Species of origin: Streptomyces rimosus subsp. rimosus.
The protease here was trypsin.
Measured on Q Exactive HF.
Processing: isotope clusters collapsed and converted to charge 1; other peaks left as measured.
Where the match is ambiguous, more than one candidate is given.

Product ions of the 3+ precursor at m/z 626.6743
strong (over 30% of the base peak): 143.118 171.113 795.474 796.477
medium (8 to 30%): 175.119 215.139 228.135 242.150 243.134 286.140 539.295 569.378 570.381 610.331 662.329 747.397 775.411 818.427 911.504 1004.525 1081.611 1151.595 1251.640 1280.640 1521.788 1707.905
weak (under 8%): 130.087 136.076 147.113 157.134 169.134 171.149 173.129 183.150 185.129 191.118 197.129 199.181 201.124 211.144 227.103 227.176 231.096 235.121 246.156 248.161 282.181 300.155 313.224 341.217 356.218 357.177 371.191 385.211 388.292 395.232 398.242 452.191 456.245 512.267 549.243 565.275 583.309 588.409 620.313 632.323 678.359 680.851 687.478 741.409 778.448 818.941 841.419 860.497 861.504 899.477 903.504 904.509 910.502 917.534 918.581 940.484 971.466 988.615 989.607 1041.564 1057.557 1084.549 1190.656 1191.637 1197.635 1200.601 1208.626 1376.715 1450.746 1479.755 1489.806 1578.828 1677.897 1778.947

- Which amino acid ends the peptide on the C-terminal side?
  K = lysine.

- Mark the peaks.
  147.11 y(1)+ +K, 248.16 y(2)+ +T, 395.23 y(3)+ +F, 1191.64 y(10)+, 1376.72 y(12)+ +NA, 1489.81 y(13)+ +I, 818.94 y(14)++ +F, 1707.91 y(15)+ +A, 1778.95 y(16)+ +A, 171.11 b(2)+ +VA, 242.15 b(3)+ +A, 130.09 y(1)-NH3+, 143.12 a(2)+

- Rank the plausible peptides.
  VAAFINAPSRDEVIFTK - good
Looks chimeric with: LELAGLEFSVAHAPGHTK, charge 3, m/z 626.34; its peaks: 243.13 b(2)+, 356.22 b(3)+, 539.30 y(5)+, 610.33 y(6)+, 818.43 y(8)+, 1004.53 y(10)+, 1151.60 y(11)+, 1280.64 y(12)+, 1450.75 y(14)+, 1521.79 y(15)+